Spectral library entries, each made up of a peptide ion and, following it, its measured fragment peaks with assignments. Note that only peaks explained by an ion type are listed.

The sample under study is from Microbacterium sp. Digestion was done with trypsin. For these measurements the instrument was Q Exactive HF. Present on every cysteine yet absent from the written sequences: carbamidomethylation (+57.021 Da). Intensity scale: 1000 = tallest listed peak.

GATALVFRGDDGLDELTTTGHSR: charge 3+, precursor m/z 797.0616
173.092|91 <int. AT>
175.119|116 <y1+>
185.128|52 <int. AL>
212.103|433 <b3-H2O+>
215.138|83 <int. LT>
217.081|74 <int. DE-CO>
230.113|335 <b3+>
243.134|33 <int. EL>
245.076|209 <int. DE>
262.150|181 <y2+>
273.155|35 <a4+>
283.139|459 <b4-H2O+>
286.175|92 <int. TAL>
301.150|308 <b4+>
386.237|88 <a5+>
396.223|110 <b5-H2O+>
399.209|108 <y3+>
414.234|138 <b5+>
456.231|316 <y4+>
495.289|30 <b6-H2O+>
513.301|43 <b6+>
557.278|390 <y5+>
658.324|579 <y6+>
759.373|1000 <y7+>
816.474|49 <b8+>
872.455|323 <y8+>
984.482|30 <y9-NH3+>
1001.501|196 <y9+>
1103.542|143 <b11+>
1116.528|196 <y10+>
1160.562|206 <b12+>
1273.651|119 <b13+>
1286.633|122 <y12+>
1388.681|143 <b14+>
1389.685|169 <b14+ isotope>
1517.714|197 <b15+>
Estimated confidence: 99%

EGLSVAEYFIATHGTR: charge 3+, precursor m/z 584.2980
136.076|616 <immonium Y>
143.118|184 <int. GL-CO>
159.076|68 <a2+>
159.113|562 <int. SV-CO>
169.060|288 <b2-H2O+>
169.096|60 <int. SV-H2O>
171.113|205 <int. GL>
173.091|247 <int. AT>
173.128|153 <int. LS-CO>
175.119|67 <y1+>
183.113|143 <int. LS-H2O>
187.071|477 <b2+>
187.107|288 <int. SV>
201.087|474 <int. AE>
201.122|79 <int. LS>
258.144|163 <int. GLS>
265.119|70 <int. EY-CO>
282.144|156 <b3-H2O+>
283.144|249 <int. YF-CO>
293.113|74 <int. EY>
300.156|158 <b3+>
311.138|163 <int. YF>
333.188|240 <y3+>
364.150|277 <int. AEY>
369.176|443 <b4-H2O+>
387.191|51 <b4+>
470.246|233 <y4+>
511.219|55 <int. AEYF>
571.294|391 <y5+>
642.331|1000 <y6+>
755.413|659 <y7+>
902.486|431 <y8+>
1065.541|336 <y9+>
1194.588|66 <y10+>
1265.625|83 <y11+>
Estimated confidence: 99%